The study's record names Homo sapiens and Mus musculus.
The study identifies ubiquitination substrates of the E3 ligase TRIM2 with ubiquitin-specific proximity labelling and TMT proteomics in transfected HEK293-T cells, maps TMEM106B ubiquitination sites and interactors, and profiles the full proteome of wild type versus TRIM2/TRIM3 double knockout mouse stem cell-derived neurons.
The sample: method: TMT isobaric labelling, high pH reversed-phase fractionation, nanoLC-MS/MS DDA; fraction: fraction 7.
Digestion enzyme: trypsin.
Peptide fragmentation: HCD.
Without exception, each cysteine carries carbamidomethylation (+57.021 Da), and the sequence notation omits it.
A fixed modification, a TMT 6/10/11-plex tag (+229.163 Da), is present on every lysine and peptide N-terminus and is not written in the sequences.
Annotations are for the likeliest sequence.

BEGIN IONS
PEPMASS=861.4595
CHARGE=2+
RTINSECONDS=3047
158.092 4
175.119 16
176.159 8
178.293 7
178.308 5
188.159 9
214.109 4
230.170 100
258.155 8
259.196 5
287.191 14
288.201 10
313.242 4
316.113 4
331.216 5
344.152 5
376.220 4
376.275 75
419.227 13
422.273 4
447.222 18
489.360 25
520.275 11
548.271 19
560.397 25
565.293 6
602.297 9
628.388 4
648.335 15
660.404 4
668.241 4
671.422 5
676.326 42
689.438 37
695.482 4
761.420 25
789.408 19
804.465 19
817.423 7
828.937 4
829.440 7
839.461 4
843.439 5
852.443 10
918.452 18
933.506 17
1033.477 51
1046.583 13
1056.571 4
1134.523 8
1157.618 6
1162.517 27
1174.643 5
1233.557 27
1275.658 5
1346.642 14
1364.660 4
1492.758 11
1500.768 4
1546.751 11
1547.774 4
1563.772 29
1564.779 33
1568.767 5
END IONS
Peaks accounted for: [(376.275, "y1"), (489.360, "y2"), (560.397, "y3"), (689.438, "y4"), (804.465, "y5"), (933.506, "y6"), (1046.583, "y7"), (1174.643, "y8"), (287.191, "b1"), (447.222, "b2"), (548.271, "b3"), (676.326, "b4"), (789.408, "b5"), (918.452, "b6"), (1033.477, "b7"), (1162.517, "b8"), (1233.557, "b9"), (1346.642, "b10"), (671.422, "y4-H2O"), (1157.618, "y8-NH3"), (259.196, "a1"), (419.227, "a2"), (520.275, "a3"), (648.335, "a4"), (761.420, "a5"), (1134.523, "a8"), (852.443, "parent-H2O 2+"), (316.113, "internal DEA"), (230.170, "whole tag")]
Rank 1: GCTQLEDEALK, probability 99%
Modified residues: only the fixed ones
Elemental formula: C67[13C]8H126N16[15N]2O25S
Calculated mass: 1720.9071 Da
Precursor mass error: -1.6 ppm
Precursor neutral mass: 1720.904 Da
Residues whose order the peaks leave open: none